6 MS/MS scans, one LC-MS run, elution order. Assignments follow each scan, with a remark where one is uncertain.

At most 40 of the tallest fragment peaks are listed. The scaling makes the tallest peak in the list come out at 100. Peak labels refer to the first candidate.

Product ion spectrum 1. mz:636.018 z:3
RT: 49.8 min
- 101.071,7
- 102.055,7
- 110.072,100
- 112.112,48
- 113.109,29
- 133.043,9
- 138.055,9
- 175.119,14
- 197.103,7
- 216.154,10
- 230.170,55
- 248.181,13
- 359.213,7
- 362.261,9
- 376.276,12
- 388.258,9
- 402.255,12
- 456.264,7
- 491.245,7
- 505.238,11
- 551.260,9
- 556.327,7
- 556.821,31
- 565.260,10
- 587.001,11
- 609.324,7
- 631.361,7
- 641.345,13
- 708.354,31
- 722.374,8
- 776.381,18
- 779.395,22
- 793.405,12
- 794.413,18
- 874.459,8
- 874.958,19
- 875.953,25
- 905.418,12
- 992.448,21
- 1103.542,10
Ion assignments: y5 (794.41), y8 +PPD (1103.54), b1 +(tmt)-E (359.21), b3^2+ +SK(tmt) (402.26), b6^2+ +PPD (556.82), immonium E (102.06), whole tag (230.17)
Top candidate: (tmt)-ESK(tmt)PPDSSK(tmt)DE
Reliability: weak
Not ruled out: none in contention

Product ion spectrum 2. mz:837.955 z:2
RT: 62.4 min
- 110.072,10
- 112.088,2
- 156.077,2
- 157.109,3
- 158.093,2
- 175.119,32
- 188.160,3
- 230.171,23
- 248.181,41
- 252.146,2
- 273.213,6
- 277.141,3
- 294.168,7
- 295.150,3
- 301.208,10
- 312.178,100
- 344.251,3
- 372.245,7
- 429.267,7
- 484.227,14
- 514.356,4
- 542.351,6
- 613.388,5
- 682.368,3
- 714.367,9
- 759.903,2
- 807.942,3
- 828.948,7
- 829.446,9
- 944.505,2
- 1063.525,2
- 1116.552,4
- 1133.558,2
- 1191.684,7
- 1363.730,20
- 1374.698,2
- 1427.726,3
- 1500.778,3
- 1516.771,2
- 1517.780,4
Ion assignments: y1 +R (175.12), y2 +H (312.18), y5 +AWL (682.37), b2 +K(tmt)R (514.36), b10 (1363.73), b11 +H (1500.78), y1-H2O (157.11), y1-NH3 (158.09), y2-H2O (294.17), y2-NH3 (295.15), precursor-H2O^2+ (828.95), precursor-NH3^2+ (829.45), immonium H (110.07), immonium R-NH3 (112.09), whole tag (230.17)
Top candidate: K(tmt)RDGSYGAWLHR
Reliability: very weak
Not ruled out: (tmt)-KRDGSYGAWLHR (very weak)
Same sequence; the site is what is uncertain.

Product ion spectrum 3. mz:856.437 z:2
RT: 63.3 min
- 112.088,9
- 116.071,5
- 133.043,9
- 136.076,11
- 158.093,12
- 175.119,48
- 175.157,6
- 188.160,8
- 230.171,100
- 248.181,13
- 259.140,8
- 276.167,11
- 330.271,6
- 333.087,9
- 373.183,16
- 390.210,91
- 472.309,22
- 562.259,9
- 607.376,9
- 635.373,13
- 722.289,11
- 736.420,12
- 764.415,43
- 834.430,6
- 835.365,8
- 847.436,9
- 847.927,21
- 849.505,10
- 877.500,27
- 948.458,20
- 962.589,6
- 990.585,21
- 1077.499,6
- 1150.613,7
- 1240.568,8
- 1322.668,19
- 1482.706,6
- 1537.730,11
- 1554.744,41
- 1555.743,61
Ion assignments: y1 +R (175.12), y2 +T (276.17), y3 +N (390.21), y5 +GD (562.26), y6 +C(cam) (722.29), y8 +LL (948.46), y9 +E (1077.50), y10 +Y (1240.57), b2 +K(tmt)N (472.31), b3 +Y (635.37), b4 +E (764.42), b5 +L (877.50), b6 +L (990.59), b7 +C(cam) (1150.61), b9 +GD (1322.67), y1-NH3 (158.09), y2-NH3 (259.14), y3-NH3 (373.18), a1 (330.27), a3 (607.38), a4 (736.42), a5 (849.51), a6 (962.59), precursor-H2O^2+ (847.44), precursor-NH3^2+ (847.93), C(cam)GD internal (333.09), immonium R-NH3 (112.09), immonium C(cam) (133.04), immonium Y (136.08), whole tag (230.17)
Top candidate: K(tmt)NYELLC(cam)GDNTR
Reliability: weak
Not ruled out: (tmt)-KNYELLC(cam)GDNTR (weak)
Same sequence; the site is what is uncertain.

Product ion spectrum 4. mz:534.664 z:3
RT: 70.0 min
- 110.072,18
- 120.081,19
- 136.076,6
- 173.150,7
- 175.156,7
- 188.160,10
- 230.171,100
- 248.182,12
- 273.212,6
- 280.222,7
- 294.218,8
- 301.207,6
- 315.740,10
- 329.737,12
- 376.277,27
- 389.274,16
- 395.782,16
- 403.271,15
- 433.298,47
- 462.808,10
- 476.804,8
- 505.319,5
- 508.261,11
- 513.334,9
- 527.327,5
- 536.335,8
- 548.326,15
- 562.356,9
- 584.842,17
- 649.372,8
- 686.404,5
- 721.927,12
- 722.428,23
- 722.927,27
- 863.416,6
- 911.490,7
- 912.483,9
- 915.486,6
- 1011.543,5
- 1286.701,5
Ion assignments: y1 +K(tmt) (376.28), y2 +G (433.30), y3 +N(deam) (548.33), y4 +T (649.37), b1^2+ +(tmt)-K(tmt) (294.22), b2^2+ +A (329.74), b3^2+ +F (403.27), b4^2+ +F (476.80), b5^2+ +T (527.33), b6^2+ +N(deam) (584.84), immonium F (120.08), whole tag (230.17)
Top candidate: (tmt)-K(tmt)AFFTN(deam)GK(tmt) with an M+1 precursor
Reliability: strong
Not ruled out: none in contention
Chemical formula: C67[13C]12H124N13[15N]3O18
Backbone bonds with an ion: 7 of 7

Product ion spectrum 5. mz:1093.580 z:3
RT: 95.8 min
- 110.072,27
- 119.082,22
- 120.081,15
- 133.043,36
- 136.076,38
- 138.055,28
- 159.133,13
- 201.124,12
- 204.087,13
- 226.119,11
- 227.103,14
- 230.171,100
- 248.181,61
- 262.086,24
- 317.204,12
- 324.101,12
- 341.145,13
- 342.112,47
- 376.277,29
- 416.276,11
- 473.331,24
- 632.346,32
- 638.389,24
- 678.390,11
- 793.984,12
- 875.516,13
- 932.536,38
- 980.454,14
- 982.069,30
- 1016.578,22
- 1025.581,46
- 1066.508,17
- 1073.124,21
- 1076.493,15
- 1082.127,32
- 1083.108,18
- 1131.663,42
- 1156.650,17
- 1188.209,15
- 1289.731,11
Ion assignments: y2 +C(cam)Y (342.11), b2 +TV (201.12), b8^2+ (638.39), b11^2+ +PTL (793.98), b12^2+ +Y (875.52), b13^2+ +N (932.54), b14^2+ +V (982.07), b15^2+ +S (1025.58), b16^2+ +L (1082.13), b17^2+ +V (1131.66), b18^2+ +L (1188.21), y2-H2O (324.10), b15-H2O^2+ (1016.58), b16-H2O^2+ (1073.12), TC(cam) internal (262.09), immonium C(cam) (133.04), immonium Y (136.08), whole tag (230.17)
Top candidate: TVDK(tmt)STGK(tmt)PTLYNVSLVLSDTASTC(cam)Y
Reliability: strong
Not ruled out: none in contention
Chemical formula: C138[13C]8H238N32[15N]2O48S
Backbone bonds with an ion: 11 of 25

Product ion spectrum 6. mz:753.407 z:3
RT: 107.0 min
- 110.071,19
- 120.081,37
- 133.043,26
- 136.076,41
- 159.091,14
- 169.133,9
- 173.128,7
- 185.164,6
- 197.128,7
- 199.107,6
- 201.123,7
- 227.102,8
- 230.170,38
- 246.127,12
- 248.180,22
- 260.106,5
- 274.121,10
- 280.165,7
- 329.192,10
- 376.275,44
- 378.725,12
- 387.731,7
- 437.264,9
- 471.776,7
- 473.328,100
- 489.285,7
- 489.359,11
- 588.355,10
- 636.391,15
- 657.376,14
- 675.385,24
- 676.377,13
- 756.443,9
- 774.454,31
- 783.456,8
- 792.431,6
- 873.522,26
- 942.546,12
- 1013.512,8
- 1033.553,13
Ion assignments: y1 +K(tmt) (376.28), y2 +P (473.33), y3 +Y (636.39), y4 +F (783.46), y6 +N(deam)D (1013.51), b3 +(tmt)-TGT (489.29), b4 +V (588.36), b5 +S (675.39), b6 +V (774.45), b7 +V (873.52), b8 +C(cam) (1033.55), b5-H2O (657.38), b6-H2O (756.44), TV-CO internal (173.13), TV internal (201.12), C(cam)L-CO internal (246.13), VC(cam) internal (260.11), C(cam)L internal (274.12), immonium F (120.08), immonium C(cam) (133.04), immonium Y (136.08), whole tag (230.17)
Top candidate: (tmt)-TGTVSVVC(cam)LVN(deam)DFYPK(tmt)
Reliability: strong
Not ruled out: none in contention
Chemical formula: C97[13C]8H166N20[15N]2O30S
Backbone bonds with an ion: 11 of 15

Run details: The biological material was derived from Bos taurus. The sample: material: serum. Proteins were digested with trypsin. MS/MS acquired on Q Exactive.